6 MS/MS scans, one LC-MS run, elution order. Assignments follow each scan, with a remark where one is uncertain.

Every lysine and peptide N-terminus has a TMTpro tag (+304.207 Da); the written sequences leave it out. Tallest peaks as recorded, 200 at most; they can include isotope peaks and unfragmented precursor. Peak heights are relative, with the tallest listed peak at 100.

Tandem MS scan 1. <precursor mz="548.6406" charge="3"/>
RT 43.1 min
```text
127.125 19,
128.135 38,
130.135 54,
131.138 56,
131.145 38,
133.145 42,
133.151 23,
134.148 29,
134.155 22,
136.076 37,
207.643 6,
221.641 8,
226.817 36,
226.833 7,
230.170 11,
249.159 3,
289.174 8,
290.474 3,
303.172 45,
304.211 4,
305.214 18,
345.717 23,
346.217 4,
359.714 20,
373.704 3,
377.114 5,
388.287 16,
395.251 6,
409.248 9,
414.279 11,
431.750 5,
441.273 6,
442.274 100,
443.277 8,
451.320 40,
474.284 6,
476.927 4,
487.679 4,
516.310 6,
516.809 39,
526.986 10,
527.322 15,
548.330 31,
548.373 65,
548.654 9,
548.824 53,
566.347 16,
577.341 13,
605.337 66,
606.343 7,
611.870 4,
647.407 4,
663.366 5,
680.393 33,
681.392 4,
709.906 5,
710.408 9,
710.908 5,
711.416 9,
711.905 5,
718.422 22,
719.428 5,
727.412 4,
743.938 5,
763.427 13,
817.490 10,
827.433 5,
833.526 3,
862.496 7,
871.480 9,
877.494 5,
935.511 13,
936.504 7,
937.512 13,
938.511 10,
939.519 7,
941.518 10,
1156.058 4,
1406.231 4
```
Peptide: HYIVM[+15.9949]NDK [secure, 99%]
Molecular formula: C61[13C]14H120N14[15N]4O20S
Mass error: +0.1 ppm
Cleavages seen: 7 of 7
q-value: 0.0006
Measured neutral mass: 1642.900 Da
Residues the ladder does not order: none
Fragment ions:
- y1, 451.320
- y2, 566.347
- y3, 680.393
- y4, 827.433
- b1, 442.274
- b1^2, 221.641
- b2, 605.337
- b2^2, 303.172
- b3, 718.422
- b3^2, 359.714
- b4, 817.490
- b4^2, 409.248
- y3-17, 663.366
- y4-64, 763.427
- y5-64, 862.496
- a1, 414.279
- a2, 577.341
- internal-M[+15.9949]ND, 377.114
- imm(Y), 136.076
- cleaved tag, 305.214
- reporter ion, 127.125
- reporter ion, 128.135
- reporter ion, 130.135
- reporter ion, 131.138
- reporter ion, 131.145
- reporter ion, 133.145
- reporter ion, 133.151
- reporter ion, 134.148
- reporter ion, 134.155
- b1 iso1, 443.277
- b2 iso1, 606.343
- y3 iso1, 681.392
- b3 iso1, 719.428

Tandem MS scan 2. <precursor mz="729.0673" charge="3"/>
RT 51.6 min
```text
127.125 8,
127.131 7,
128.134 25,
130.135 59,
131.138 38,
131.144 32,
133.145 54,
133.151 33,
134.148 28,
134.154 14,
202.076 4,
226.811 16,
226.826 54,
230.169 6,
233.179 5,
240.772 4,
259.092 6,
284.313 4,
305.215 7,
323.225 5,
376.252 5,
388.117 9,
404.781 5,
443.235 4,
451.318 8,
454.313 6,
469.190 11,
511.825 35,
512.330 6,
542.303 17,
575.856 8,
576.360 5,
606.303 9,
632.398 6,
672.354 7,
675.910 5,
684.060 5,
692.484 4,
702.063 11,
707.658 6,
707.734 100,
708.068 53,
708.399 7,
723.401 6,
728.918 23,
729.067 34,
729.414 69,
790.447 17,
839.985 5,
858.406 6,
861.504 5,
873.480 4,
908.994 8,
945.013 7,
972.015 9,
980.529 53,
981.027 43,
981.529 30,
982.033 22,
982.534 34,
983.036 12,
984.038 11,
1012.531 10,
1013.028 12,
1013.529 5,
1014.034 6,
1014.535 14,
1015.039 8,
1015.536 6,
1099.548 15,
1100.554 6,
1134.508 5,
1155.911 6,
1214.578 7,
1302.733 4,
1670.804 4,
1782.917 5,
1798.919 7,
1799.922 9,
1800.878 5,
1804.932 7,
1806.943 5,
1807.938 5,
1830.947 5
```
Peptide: AKVDQLSNDVNAM[+15.9949]R [secure, 99%]
Molecular formula: C79[13C]14H159N23[15N]4O30S
Mass error: -0.8 ppm
Cleavages seen: 9 of 13
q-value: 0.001
Measured neutral mass: 2184.180 Da
Residues the ladder does not order: N8-D9, N11-R14
Fragment ions:
- y5, 606.303
- b1, 376.252
- b2^2, 404.781
- b3^2, 454.313
- b4^2, 511.825
- b5^2, 575.856
- b6^2, 632.398
- b7^2, 675.910
- b9^2, 790.447
- b10^2, 839.985
- y4-64, 443.235
- y5-64, 542.303
- y8-64, 858.406
- y10-64, 1099.548
- y11-64, 1214.578
- precursor-64^3, 707.734
- precursor-17^3, 723.401
- precursor^3, 729.067
- cleaved tag, 305.215
- reporter ion, 127.125
- reporter ion, 127.131
- reporter ion, 128.134
- reporter ion, 130.135
- reporter ion, 131.138
- reporter ion, 131.144
- reporter ion, 133.145
- reporter ion, 133.151
- reporter ion, 134.148
- reporter ion, 134.154
- b4^2 iso1, 512.330
- b5^2 iso1, 576.360
- precursor-64^3 iso1, 708.068
- precursor-64^3 iso2, 708.399
- y10-64 iso1, 1100.554

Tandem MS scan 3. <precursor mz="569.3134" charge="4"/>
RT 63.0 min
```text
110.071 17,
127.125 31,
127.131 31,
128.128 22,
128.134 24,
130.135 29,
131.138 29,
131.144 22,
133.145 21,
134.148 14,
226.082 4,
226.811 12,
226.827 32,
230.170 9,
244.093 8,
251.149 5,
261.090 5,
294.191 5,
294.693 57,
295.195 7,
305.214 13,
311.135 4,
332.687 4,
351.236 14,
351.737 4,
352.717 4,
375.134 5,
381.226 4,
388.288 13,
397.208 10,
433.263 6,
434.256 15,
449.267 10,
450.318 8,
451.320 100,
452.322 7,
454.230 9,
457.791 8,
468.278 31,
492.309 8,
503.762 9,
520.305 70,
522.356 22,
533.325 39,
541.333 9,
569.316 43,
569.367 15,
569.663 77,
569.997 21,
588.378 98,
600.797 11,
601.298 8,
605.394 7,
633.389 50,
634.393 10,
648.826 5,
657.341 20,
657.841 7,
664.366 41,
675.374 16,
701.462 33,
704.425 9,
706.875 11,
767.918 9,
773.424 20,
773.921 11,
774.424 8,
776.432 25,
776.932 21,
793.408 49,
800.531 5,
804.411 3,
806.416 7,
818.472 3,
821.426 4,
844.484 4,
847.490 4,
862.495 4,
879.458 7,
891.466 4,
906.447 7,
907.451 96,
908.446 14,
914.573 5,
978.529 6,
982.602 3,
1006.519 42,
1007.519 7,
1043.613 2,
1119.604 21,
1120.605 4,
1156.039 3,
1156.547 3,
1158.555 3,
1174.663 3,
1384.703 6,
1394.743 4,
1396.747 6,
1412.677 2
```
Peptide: SGALAGTVLNDANNQAK with a sodium ion in place of a proton (+21.982 Da); the site is not settled [probable, 90%]
Measured neutral mass: 2273.224 Da
Fragment ions:
- y1, 451.320
- y2, 522.356
- y8^2, 600.797
- y9^2, 657.341
- y10^2, 706.875
- y13^2, 821.426
- b2, 449.267
- b3, 520.305
- b4, 633.389
- b5, 704.425
- b7, 862.495
- b12, 1396.747
- y9-17^2, 648.826
- y10-18, 1394.743
- b7-18, 844.484
- a3, 492.309
- a4, 605.394
- precursor^4, 569.316
- cleaved tag, 305.214
- reporter ion, 127.125
- reporter ion, 127.131
- reporter ion, 128.128
- reporter ion, 128.134
- reporter ion, 130.135
- reporter ion, 131.138
- reporter ion, 131.144
- reporter ion, 133.145
- reporter ion, 134.148
- y1 iso1, 452.322
- y8^2 iso1, 601.298
- b4 iso1, 634.393
- y9^2 iso1, 657.841

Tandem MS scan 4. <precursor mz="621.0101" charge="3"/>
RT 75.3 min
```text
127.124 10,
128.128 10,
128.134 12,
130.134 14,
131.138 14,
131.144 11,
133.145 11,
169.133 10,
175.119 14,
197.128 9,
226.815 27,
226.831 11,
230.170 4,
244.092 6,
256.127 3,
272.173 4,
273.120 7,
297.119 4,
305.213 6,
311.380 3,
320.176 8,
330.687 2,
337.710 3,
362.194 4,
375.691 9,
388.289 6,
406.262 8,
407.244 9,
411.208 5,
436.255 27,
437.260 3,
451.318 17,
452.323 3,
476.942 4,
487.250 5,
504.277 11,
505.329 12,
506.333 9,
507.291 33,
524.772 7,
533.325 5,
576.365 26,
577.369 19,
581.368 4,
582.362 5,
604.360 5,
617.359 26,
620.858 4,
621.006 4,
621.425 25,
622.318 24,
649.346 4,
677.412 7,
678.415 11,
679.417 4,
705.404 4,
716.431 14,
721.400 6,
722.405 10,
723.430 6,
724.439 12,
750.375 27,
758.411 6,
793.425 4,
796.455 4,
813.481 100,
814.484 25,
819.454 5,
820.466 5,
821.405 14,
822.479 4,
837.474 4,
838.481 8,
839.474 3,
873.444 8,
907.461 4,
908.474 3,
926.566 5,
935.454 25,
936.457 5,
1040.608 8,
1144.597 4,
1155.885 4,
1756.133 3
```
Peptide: MANQ[+0.9840]ANIPVITLDR [uncertain, 55%]; MAN[+0.9840]QANIPVITLDR [uncertain, 40%]
Localization is not certain.
Measured neutral mass: 1860.008 Da
Fragment ions, taking the likeliest candidate:
- y1, 175.119
- y4, 504.277
- y5, 617.359
- y6, 716.431
- y7, 813.481
- y7^2, 407.244
- y8, 926.566
- y9, 1040.608
- b1, 436.255
- b2, 507.291
- b4, 750.375
- b5, 821.405
- b6, 935.454
- y2-17, 273.120
- y4-17, 487.250
- y7-17, 796.455
- a6, 907.461
- precursor^3, 621.006
- internal-PV-28, 169.133
- internal-PV, 197.128
- internal-NQ[+0.9840], 244.092
- cleaved tag, 305.213
- reporter ion, 127.124
- reporter ion, 128.128
- reporter ion, 128.134
- reporter ion, 130.134
- reporter ion, 131.138
- reporter ion, 131.144
- reporter ion, 133.145
- b1 iso1, 437.260
- y7 iso1, 814.484
- b6 iso1, 936.457

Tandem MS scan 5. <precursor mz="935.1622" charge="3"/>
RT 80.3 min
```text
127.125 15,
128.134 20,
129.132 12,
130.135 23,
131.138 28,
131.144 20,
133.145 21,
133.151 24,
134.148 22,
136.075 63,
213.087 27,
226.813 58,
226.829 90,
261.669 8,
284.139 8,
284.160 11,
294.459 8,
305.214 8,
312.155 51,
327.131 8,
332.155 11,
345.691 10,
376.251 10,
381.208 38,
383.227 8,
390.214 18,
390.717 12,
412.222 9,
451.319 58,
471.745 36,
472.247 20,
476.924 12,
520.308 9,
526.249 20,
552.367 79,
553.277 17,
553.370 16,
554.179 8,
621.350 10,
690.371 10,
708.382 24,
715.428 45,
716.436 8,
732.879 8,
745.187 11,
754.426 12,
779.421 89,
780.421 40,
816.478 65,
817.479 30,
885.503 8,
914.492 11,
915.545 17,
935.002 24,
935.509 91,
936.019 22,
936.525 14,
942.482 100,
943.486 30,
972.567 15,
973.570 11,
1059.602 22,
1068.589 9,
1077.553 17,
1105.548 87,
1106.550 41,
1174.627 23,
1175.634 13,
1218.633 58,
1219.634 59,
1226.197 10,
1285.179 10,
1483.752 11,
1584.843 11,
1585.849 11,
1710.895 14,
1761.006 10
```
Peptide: ASGTSAYYLPDVVDSGVTYTK at M+1 [secure, 99%]
Molecular formula: C114[13C]14H198N24[15N]4O41
Cleavages seen: 16 of 20
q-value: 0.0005
Measured neutral mass: 2802.465 Da (M+1 peak)
Residues the ladder does not order: S2-G3, P10-V13
Fragment ions:
- y1, 451.319
- y2, 552.367
- y3, 715.428
- y4, 816.478
- y5, 915.545
- y6, 972.567
- y7, 1059.602
- y8, 1174.627
- y12, 1584.843
- b1, 376.251
- b3, 520.308
- b4, 621.350
- b5, 708.382
- b6, 779.421
- b7, 942.482
- b8, 1105.548
- b9, 1218.633
- b5-18, 690.371
- a7, 914.492
- a8, 1077.553
- internal-PD, 213.087
- internal-PDV, 312.155
- internal-YY, 327.131
- internal-PDVVD, 526.249
- imm(Y), 136.075
- cleaved tag, 305.214
- reporter ion, 127.125
- reporter ion, 128.134
- reporter ion, 129.132
- reporter ion, 130.135
- reporter ion, 131.138
- reporter ion, 131.144
- reporter ion, 133.145
- reporter ion, 133.151
- reporter ion, 134.148
- y2 iso1, 553.370
- y3 iso1, 716.436
- b6 iso1, 780.421
- y4 iso1, 817.479
- b7 iso1, 943.486
- y6 iso1, 973.570
- b8 iso1, 1106.550
- y8 iso1, 1175.634
- b9 iso1, 1219.634
- y12 iso1, 1585.849

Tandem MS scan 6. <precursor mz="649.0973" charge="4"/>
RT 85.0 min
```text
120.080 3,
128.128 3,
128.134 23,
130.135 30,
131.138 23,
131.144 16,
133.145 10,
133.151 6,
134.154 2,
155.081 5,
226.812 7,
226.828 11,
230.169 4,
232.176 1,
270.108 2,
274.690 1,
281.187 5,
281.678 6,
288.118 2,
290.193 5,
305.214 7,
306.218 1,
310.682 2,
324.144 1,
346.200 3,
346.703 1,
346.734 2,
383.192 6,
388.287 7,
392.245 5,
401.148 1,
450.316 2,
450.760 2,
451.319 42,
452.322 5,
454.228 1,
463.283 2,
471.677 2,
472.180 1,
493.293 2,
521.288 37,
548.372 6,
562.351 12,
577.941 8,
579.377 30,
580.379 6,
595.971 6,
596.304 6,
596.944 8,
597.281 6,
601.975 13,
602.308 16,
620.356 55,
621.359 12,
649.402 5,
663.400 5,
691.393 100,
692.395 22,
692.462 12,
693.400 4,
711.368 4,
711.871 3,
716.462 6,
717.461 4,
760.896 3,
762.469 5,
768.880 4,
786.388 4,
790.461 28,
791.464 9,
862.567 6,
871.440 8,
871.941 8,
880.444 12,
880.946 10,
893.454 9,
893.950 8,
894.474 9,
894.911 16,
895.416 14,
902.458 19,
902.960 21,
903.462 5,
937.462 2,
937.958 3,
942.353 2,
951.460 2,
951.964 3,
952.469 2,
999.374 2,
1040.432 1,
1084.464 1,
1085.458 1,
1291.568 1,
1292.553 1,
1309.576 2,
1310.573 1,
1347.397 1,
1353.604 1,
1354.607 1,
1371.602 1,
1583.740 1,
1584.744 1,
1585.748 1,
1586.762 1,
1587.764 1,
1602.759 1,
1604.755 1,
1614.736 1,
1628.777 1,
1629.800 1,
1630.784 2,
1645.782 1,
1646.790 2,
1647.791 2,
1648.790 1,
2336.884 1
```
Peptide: SEVAVPGIDASTFDGIIQK and a calcium ion in place of two protons (+37.947 Da), position not fixed by the fragments [probable, 90%]
Measured neutral mass: 2592.360 Da
Fragment ions:
- y1, 451.319
- y2, 579.377
- y2^2, 290.193
- y3, 692.462
- y3^2, 346.734
- y5, 862.567
- y10^2, 711.368
- y11^2, 768.880
- y14^2, 902.458
- b1, 392.245
- b2, 521.288
- b3, 620.356
- b4, 691.393
- b5, 790.461
- y2-17, 562.351
- y2-17^2, 281.678
- y14-18^2, 893.454
- a2, 493.293
- a4, 663.400
- a5, 762.469
- internal-PG, 155.081
- internal-PGID, 383.192
- internal-PGIDA, 454.228
- imm(F), 120.080
- cleaved tag, 305.214
- reporter ion, 128.128
- reporter ion, 128.134
- reporter ion, 130.135
- reporter ion, 131.138
- reporter ion, 131.144
- reporter ion, 133.145
- reporter ion, 133.151
- reporter ion, 134.154
- cleaved tag iso1, 306.218
- y1 iso1, 452.322
- y2 iso1, 580.379
- b3 iso1, 621.359
- b4 iso1, 692.395
- b4 iso2, 693.400
- y10^2 iso1, 711.871
- b5 iso1, 791.464
- y14-18^2 iso1, 893.950
- y14^2 iso1, 902.960
- y14^2 iso2, 903.462

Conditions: enzyme=trypsin. Instrument | Orbitrap Fusion Lumos.